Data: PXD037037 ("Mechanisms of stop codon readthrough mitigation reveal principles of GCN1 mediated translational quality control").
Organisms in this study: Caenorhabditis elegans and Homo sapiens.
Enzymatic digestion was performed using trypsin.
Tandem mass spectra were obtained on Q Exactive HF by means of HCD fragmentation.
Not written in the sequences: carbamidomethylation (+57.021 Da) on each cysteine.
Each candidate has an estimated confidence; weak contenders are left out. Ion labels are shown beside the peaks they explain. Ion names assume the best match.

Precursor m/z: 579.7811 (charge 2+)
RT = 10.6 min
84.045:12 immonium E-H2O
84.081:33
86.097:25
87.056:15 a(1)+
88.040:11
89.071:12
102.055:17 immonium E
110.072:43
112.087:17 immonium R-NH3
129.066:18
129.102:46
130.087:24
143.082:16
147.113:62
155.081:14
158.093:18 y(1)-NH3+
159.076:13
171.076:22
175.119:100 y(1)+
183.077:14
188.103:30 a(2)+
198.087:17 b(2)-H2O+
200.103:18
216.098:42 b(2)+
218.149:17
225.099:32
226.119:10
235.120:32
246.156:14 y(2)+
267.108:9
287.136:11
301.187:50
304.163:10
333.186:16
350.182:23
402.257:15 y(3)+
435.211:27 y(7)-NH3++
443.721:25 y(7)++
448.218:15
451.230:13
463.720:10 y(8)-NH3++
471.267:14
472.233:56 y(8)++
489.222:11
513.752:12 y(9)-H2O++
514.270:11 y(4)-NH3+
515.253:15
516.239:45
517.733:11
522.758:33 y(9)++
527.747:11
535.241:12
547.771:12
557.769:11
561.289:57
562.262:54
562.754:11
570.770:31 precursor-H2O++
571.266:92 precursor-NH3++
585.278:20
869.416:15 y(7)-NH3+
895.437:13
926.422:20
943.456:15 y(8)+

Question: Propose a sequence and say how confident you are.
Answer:
1) NTGPEEERAR 99%

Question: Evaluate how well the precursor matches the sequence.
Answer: Theoretical m/z = 579.7785, thus error = +4.4 ppm.

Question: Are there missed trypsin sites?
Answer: Yes, 1; the enzyme did not cut after R8.

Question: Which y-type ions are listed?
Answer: y1, y2, y3, y7, y8 and y9.

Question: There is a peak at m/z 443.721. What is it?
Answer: That peak, m/z 443.721, is y(7)++: the last 7 residues (PEEERAR), charge 2+.